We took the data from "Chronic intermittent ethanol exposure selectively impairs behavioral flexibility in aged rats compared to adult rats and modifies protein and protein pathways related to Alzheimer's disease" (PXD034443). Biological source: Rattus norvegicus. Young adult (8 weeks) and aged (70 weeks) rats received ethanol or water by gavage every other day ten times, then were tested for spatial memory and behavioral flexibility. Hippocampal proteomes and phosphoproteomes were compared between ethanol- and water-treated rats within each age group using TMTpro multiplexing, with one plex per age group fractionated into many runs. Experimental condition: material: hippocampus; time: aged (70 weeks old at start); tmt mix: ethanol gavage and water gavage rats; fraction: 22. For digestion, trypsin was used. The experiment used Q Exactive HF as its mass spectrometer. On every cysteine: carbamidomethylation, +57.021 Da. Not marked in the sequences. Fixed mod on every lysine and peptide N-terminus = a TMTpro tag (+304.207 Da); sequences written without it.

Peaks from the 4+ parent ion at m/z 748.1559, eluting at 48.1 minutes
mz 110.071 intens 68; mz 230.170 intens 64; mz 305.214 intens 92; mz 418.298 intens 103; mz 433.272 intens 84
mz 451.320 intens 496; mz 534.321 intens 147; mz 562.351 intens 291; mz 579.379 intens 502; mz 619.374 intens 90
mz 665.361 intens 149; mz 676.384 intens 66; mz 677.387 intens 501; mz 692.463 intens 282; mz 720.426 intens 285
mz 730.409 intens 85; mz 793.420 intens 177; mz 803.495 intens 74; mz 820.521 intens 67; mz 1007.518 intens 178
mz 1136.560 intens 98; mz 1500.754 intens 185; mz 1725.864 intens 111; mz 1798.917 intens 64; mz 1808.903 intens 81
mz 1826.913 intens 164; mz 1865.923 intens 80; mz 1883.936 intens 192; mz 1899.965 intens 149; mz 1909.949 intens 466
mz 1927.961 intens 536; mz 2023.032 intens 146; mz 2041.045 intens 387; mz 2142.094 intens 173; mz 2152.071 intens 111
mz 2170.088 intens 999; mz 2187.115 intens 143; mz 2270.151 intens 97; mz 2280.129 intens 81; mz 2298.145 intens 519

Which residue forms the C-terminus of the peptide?
Lysine [K].

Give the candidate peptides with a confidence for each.
* QTMQVDEHARPQTTLEQLQK (99%)

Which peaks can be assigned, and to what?
imm(H) 110.071; whole tag 305.214; b1 433.272; y1 451.320; b2 534.321; y2-NH3 562.351; y2 579.379; b3 665.361; y3 692.463; b4 793.420; y4-NH3 803.495; y4 820.521; b6 1007.518; b7 1136.560; b10 1500.754; b12 1725.864; a13 1798.917; b13-H2O 1808.903; b13 1826.913; a14 1899.965; b14-H2O 1909.949; b14 1927.961; b15-H2O 2023.032; b15 2041.045; a16 2142.094; b16-H2O 2152.071; b16 2170.088; a17 2270.151; b17-H2O 2280.129; b17 2298.145

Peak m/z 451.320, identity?
The ion observed at m/z 451.320 is y1. It represents the last residue (K), charge 1+.

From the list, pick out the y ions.
y1, y2, y3 and y4.